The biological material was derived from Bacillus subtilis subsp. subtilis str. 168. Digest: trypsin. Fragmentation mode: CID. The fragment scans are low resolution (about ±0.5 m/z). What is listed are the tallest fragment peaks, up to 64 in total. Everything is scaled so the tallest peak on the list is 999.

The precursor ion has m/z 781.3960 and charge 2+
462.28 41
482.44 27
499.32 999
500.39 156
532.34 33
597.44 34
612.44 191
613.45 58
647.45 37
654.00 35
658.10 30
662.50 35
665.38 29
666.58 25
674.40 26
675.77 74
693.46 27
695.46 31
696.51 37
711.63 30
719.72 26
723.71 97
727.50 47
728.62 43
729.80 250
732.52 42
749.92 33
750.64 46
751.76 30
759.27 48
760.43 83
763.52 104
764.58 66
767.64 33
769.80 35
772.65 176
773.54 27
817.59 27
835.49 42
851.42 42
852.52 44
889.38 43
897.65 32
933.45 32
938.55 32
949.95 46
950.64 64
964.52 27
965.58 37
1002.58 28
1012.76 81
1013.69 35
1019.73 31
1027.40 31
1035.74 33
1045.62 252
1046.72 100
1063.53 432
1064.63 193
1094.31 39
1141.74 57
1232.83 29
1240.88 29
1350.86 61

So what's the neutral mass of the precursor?
Using (m/z − 1.00728) × 2, the mass is 1560.777 Da.

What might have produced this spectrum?
#1 GYTVEDLGDIPINR (confidence 99%)

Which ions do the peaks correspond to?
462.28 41 ?
482.44 27 ?
499.32 999 y4
500.39 156 y4 iso1
532.34 33 b5-H2O
597.44 34 ?
612.44 191 y5
613.45 58 y5 iso1
647.45 37 b6-H2O
654.00 35 ?
658.10 30 ?
662.50 35 ?
665.38 29 b6
666.58 25 ?
674.40 26 ?
675.77 74 ?
693.46 27 ?
695.46 31 ?
696.51 37 ?
711.63 30 ?
719.72 26 ?
723.71 97 ?
727.50 47 y6
728.62 43 ?
729.80 250 ?
732.52 42 ?
749.92 33 ?
750.64 46 ?
751.76 30 ?
759.27 48 ?
760.43 83 b7-H2O
763.52 104 ?
764.58 66 ?
767.64 33 ?
769.80 35 ?
772.65 176 parent-H2O^2
773.54 27 ?
817.59 27 ?
835.49 42 b8
851.42 42 ?
852.52 44 ?
889.38 43 ?
897.65 32 y8
933.45 32 ?
938.55 32 ?
949.95 46 ?
950.64 64 b9
964.52 27 ?
965.58 37 ?
1002.58 28 ?
1012.76 81 y9
1013.69 35 y9 iso1
1019.73 31 ?
1027.40 31 ?
1035.74 33 ?
1045.62 252 b10-H2O
1046.72 100 b10-H2O iso1
1063.53 432 b10
1064.63 193 b10 iso1
1094.31 39 ?
1141.74 57 y10
1232.83 29 ?
1240.88 29 ?
1350.86 61 ?

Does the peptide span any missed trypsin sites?
Missed cleavages: none.